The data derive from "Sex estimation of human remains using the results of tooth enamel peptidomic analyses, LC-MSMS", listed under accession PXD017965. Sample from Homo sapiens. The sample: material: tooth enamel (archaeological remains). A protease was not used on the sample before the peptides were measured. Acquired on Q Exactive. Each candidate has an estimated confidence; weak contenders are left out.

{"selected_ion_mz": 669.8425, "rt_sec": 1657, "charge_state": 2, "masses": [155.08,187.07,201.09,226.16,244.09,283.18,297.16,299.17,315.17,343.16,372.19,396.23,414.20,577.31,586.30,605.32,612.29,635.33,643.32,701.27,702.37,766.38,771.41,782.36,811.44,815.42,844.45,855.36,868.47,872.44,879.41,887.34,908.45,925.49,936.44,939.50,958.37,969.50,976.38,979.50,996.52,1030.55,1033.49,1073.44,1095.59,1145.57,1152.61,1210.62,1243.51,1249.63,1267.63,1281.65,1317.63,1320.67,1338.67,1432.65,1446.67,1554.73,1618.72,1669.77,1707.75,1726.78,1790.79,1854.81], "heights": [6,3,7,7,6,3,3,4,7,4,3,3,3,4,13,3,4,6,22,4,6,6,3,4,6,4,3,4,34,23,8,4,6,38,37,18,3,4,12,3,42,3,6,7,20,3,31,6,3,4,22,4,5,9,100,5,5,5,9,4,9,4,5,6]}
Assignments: 643.32 (y7) | 771.41 (y8 +K) | 868.47 (y9 +P) | 925.49 (y10 +G) | 996.52 (y11 +A) | 1095.59 (y12 +V) | 1152.61 (y13 +G) | 1267.63 (y14 +D) | 187.07 (b2 +AD) | 244.09 (b3 +G) | 343.16 (b4 +V) | 414.20 (b5 +A) | 979.50 (y11-NH3) | 1249.63 (y14-H2O) | 315.17 (a4) | 1338.67 (prec) | 283.18 (internal GPK)
Shortlist:
  ADGVAGPKGPAGERG [99%]
Modifications: none
Intensity explained: 52%
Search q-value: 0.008
Order not fixed by the main ion series: G9-G15